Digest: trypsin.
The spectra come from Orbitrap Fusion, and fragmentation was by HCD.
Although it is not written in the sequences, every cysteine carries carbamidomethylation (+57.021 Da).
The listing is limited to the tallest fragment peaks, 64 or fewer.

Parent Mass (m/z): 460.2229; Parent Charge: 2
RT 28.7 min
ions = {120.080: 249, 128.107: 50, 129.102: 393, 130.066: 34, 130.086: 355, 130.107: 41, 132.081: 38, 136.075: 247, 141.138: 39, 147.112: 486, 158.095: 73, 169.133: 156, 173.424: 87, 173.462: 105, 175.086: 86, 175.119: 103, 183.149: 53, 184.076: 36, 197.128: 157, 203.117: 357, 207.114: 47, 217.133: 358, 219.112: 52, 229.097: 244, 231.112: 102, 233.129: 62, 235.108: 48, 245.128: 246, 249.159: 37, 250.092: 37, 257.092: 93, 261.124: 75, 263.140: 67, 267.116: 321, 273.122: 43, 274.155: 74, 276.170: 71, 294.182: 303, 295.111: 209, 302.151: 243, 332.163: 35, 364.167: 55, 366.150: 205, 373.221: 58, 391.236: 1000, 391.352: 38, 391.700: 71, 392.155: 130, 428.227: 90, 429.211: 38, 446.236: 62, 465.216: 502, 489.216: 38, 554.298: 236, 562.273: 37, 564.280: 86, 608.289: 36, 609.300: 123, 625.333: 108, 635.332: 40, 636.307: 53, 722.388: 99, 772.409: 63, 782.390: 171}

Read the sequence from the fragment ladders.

The precursor at m/z 460.2229 with charge 2+ has a neutral mass of 918.431 Da.

With water plus a proton (19.018) as the starting point, the y ladder from the C-terminus reads:
y1 147.112: +128.094 = K
y2 294.182: +147.070 = F
y3 391.236: +97.054 = P
y4 554.298: +163.062 = Y
y5 625.333: +71.035 = A
y6 772.409: +147.076 = F
Step from the last y ion to MH+: 147.03 = M(+15.99)

Here is the b series, read from the N-terminus and starting from a proton (1.007):
b2 295.111: +294.104 = a gap that could be F + M(+15.99), or M + Y
b3 366.150: +71.039 = A

Result: M[Oxidation]FAYPFK, 918.431 Da (calculated).

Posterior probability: 99%
Ion assignments: 120.080 (F immonium); 129.102 (y1-H2O); 130.086 (y1-NH3); 130.107 (y1-H2O iso1); 136.075 (Y immonium); 147.112 (y1); 207.114 (int(AY-CO)); 217.133 (int(PF-CO)); 219.112 (int(FA)); 231.112 (b2-CH4SO); 233.129 (int(YP-CO)); 235.108 (int(AY)); 245.128 (int(PF)); 261.124 (int(YP)); 267.116 (a2); 276.170 (y2-H2O); 294.182 (y2); 295.111 (b2); 302.151 (b3-CH4SO); 332.163 (int(AYP)); 366.150 (b3); 391.236 (y3); 428.227 (parent-CH4SO++); 465.216 (b4-CH4SO); 554.298 (y4); 625.333 (y5); 772.409 (y6)